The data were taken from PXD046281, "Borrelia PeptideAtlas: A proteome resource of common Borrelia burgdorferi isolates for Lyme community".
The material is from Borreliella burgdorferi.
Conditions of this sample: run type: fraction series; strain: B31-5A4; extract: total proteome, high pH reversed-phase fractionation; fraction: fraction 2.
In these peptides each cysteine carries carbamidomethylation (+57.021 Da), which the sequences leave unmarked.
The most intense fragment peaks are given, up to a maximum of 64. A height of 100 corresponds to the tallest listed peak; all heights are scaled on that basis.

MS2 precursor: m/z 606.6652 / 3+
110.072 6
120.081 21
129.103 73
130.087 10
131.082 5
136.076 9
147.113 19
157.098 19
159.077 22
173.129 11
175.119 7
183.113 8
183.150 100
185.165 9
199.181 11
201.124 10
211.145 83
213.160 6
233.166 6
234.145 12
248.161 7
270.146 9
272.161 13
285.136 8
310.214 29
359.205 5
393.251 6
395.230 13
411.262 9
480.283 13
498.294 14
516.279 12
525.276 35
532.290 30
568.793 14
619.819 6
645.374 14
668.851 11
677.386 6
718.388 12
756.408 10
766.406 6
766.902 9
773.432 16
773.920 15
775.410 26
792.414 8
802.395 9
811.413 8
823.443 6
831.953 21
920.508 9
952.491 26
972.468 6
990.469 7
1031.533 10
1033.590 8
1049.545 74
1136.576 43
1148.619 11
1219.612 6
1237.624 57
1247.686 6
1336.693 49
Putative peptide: no peptide assigned
Precursor neutral mass: 1816.974 Da